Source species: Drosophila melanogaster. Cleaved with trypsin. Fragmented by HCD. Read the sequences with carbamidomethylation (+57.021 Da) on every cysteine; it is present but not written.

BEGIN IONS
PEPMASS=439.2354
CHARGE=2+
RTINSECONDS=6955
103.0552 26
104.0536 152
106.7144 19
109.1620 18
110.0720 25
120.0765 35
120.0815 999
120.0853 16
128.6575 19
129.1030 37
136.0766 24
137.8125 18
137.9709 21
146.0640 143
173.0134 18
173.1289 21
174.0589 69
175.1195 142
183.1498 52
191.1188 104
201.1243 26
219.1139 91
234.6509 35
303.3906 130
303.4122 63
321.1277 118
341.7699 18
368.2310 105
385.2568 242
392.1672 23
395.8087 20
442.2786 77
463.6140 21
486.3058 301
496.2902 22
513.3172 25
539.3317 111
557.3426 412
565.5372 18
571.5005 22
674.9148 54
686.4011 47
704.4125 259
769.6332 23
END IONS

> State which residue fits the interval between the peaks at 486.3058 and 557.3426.
Difference 71.0368, in line with alanine (A) (residue mass 71.0371).

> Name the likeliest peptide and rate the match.
  [Acetyl]-MFATPLR, 99%

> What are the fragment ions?
F immonium (120.0815) | y5 (557.3426) | y4 (486.3058) | y6 (704.4125) | y3 (385.2568) | M immonium (104.0536) | a1 (146.0640) | y1 (175.1195) | b2 (321.1277) | y5-H2O (539.3317) | y3-NH3 (368.2310) | FA-CO internal (191.1188) | FA internal (219.1139) | b1 (174.0589) | y6-H2O (686.4011) | y4-H2O²⁺ (234.6509) | b3 (392.1672)

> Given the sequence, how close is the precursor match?
The calculated value is m/z 439.2337, and the resulting error is +4.0 ppm.

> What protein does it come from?
Uricase (Uro, P16163), residues 1 to 7; it is shared, with other genes numbering 1.

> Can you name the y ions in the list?
y1, y3, y4, y5 and y6.